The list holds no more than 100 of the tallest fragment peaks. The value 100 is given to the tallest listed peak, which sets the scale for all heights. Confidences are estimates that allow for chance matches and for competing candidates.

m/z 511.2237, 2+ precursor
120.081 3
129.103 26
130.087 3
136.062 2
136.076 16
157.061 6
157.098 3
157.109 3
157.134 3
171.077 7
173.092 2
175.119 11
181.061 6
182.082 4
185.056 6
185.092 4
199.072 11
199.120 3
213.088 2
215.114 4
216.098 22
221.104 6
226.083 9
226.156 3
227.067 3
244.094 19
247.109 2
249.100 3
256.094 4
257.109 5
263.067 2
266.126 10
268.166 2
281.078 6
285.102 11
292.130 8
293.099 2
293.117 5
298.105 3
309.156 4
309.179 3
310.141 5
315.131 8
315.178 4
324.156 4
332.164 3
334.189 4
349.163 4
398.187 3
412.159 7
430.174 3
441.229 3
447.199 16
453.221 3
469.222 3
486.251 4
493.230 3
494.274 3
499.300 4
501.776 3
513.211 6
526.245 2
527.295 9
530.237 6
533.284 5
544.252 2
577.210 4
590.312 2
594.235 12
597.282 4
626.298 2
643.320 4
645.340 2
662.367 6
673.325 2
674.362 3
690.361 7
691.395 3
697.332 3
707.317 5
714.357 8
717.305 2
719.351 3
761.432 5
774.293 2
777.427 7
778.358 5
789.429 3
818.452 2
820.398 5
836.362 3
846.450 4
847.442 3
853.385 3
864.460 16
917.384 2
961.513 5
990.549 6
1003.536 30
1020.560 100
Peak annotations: y1 +Y (182.082), y2 +Q (310.141), y3 +H (447.199), y4 +M(ox) (594.235), y5 +I (707.317), y6 +A (778.358), b2 +NE (244.094), b3 +A (315.131), y2-H2O (292.130), y2-NH3 (293.117), y3-NH3 (430.174), y4-CH4SO (530.237), y4-NH3 (577.210), y5-CH4SO (643.320), y6-CH4SO (714.357), b2-H2O (226.083), b2-NH3 (227.067), b3-NH3 (298.105), a2 (216.098), int(AIM(ox)) (332.164), int(IM(ox)H) (398.187), int(AIM(ox)H) (469.222), int(IM(ox)HQ) (526.245), imm(Y) (136.076)
Likeliest peptide: NEAIM(ox)HQY, probability 99%
Mods: oxidation on M5
Chemical formula: C43H64N12O15S
Calculated mass: 1020.4335 Da
Error: -0.6 ppm
Protein's organism: Homo sapiens
Order not fixed by the main ion series: N1-E2
Apparently also in the isolation window: RSSPVYVGR [z=2] - y1 (175.119), y4 (494.274), b5 (527.295), b6 (690.361), y7 (777.427), b7 (789.429), b8 (846.450), y8 (864.460)

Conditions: Source species: Homo sapiens. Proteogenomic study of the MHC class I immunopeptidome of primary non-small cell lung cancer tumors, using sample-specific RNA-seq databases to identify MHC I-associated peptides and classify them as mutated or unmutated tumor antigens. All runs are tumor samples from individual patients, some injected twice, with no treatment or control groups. The sample: material: lung tumor tissue; clinical group: non-small cell lung carcinoma; extract: MHC class I immunoprecipitation (W6/32), eluted peptides. Which protease was used? None; the peptides were measured undigested. Acquisition was done on orbitrap.